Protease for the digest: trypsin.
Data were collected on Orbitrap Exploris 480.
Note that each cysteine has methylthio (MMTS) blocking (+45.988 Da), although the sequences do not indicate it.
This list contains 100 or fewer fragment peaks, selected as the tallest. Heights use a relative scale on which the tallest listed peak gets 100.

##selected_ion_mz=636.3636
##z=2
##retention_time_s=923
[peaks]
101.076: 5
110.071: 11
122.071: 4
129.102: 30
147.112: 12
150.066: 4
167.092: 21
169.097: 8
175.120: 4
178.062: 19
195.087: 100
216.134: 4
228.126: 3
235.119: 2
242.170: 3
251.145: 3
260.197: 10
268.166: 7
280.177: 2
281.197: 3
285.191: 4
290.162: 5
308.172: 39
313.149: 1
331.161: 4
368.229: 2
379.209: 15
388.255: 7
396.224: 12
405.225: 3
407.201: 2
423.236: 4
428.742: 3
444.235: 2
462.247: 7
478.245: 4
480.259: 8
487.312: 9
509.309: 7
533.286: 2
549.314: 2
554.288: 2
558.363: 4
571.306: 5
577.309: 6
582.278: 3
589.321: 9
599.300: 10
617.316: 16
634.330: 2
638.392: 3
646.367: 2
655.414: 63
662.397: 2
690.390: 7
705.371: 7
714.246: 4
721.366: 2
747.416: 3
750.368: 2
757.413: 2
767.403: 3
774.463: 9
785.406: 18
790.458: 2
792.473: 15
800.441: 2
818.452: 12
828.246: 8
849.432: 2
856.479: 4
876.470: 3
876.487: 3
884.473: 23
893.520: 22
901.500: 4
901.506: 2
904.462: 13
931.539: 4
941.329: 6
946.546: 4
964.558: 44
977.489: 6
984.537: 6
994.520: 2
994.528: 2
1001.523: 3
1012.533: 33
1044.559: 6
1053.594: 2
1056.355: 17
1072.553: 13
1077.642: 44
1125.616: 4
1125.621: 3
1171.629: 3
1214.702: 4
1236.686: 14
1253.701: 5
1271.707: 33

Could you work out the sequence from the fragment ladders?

The precursor is at m/z 636.3636, its charge is 2+, and its neutral mass is 1270.713 Da.

y ions in order from the C-terminus, measured from water plus a proton (19.018):
y1 147.112: +128.094 = K
y2 260.197: +113.085 = L/I
y3 388.255: +128.058 = Q
y5 558.363: +170.108 = possibly A + V, or G + L/I (order not shown)
y6 655.414: +97.051 = P
y7 792.473: +137.059 = H
y8 893.520: +101.047 = T
y9 964.558: +71.038 = A
y10 1077.642: +113.084 = L/I
y11 1214.702: +137.060 = H
Last y -> MH+ (whole peptide): 57.02 = G

Reading from the N-terminal end, the b series starts at a proton (1.007):
b2 195.087: +194.080 = possibly G + H (order not shown)
b3 308.172: +113.085 = L/I
b4 379.209: +71.037 = A
b5 480.259: +101.050 = T
b6 617.316: +137.057 = H
b8 785.406: +168.090 = possibly A + P (order not shown)
b9 884.473: +99.067 = V
b10 1012.533: +128.060 = Q
b11 1125.616: +113.083 = L/I
Difference between MH+ less water and the last b ion: 128.09 = K

The complement of y 558.363 lies 71.04 from b 785.406: A

Peptide: GHLATHPAVQLK | calculated mass: 1270.715 Da. The ladders do not distinguish L from I.

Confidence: 0.99
What each peak is: 195.087 [b2+] | 655.414 [y6+] | 964.558 [y9+] | 1077.642 [y10+] | 308.172 [b3+] | 1012.533 [b10+] | 129.102 [y1-H2O+] | 884.473 [b9+] | 893.520 [y8+] | 167.092 [a2+] | 785.406 [b8+] | 617.316 [b6+] | 379.209 [b4+] | 792.473 [y7+] | 396.224 [int(PAVQ)] | 147.112 [y1+] | 110.071 [immonium H] | 260.197 [y2+] | 599.300 [b6-H2O+] | 589.321 [a6+] | 169.097 [int(PA)] | 480.259 [b5+] | 462.247 [b5-H2O+] | 509.309 [int(PAVQL)] | 268.166 [int(PAV)] | 388.255 [y3+] | 984.537 [a10+] | 290.162 [b3-H2O+] | 423.236 [int(HLAT)] | 1125.616 [b11+] | 946.546 [y9-H2O+] | 1214.702 [y11+] | 856.479 [a9+] | 558.363 [y5+] | 405.225 [int(HPAV)] | 638.392 [y6-NH3+] | 876.487 [y8-NH3+] | 757.413 [a8+] | 235.119 [int(HP)] | 994.520 [b10-H2O+] | 280.177 [a3+] | 407.201 [int(ATHP)]